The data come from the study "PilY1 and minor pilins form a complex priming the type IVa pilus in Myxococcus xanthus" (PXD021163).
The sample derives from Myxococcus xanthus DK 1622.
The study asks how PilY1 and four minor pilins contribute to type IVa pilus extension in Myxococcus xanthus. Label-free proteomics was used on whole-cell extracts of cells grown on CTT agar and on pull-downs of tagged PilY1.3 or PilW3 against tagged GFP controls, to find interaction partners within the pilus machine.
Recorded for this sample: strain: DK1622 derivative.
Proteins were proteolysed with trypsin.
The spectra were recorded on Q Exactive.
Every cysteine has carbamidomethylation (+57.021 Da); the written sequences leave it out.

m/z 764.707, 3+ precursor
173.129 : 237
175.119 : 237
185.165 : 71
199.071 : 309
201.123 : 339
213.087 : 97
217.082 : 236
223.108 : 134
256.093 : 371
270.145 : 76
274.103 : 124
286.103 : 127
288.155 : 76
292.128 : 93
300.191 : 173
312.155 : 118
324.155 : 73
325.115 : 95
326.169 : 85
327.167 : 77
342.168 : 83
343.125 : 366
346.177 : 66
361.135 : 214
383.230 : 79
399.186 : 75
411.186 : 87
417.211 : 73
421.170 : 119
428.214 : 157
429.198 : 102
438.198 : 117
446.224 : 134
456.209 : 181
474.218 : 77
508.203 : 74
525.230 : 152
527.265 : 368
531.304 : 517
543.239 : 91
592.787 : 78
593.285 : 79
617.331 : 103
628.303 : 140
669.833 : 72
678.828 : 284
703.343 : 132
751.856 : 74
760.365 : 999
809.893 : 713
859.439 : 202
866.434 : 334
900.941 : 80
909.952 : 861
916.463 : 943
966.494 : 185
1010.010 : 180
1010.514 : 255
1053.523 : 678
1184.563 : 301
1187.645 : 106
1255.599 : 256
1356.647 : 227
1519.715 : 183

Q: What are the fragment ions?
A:
| m/z | ion |
|---|---|
| 175.119 | y1 +R |
| 531.304 | y4 +WAV |
| 859.439 | y8 |
| 916.463 | y9 +G |
| 1053.523 | y10 +H |
| 527.265 | y10++ |
| 1184.563 | y11 +M |
| 592.787 | y11++ |
| 1255.599 | y12 +A |
| 628.303 | y12++ |
| 1356.647 | y13 +T |
| 678.828 | y13++ |
| 1519.715 | y14 +Y |
| 809.893 | y15++ +V |
| 866.434 | y16++ +I |
| 909.952 | y17++ +S |
| 966.494 | y18++ +L |
| 1010.010 | y19++ +S |
| 274.103 | b3 +GSE |
| 361.135 | b4 +S |
| 474.218 | b5 +L |
| 900.941 | y17-H2O++ |
| 256.093 | b3-H2O |
| 343.125 | b4-H2O |
| 456.209 | b5-H2O |
| 543.239 | b6-H2O |
| 446.224 | a5 |
| 173.129 | internal SL-CO |
| 199.071 | internal SE-H2O |
| 201.123 | internal SL |
| 217.082 | internal SE |
| 270.145 | internal SLS-H2O |
| 288.155 | internal SLS |
| 300.191 | internal SIV |
| 593.285 | y11++ 13C |
| 1010.514 | y19++ 13C |

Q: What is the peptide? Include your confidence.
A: GSESLSIVYTAMHGVGGDWAVR - 99%

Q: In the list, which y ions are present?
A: y1, y4, y8, y9, y10, y11, y12, y13, y14, y15, y16, y17, y18 and y19.

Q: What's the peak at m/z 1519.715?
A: m/z 1519.715 corresponds to y14, i.e. the last 14 residues (YTAMHGVGGDWAVR), charge 1+.

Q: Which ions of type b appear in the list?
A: b3, b4 and b5.

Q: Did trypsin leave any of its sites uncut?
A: None.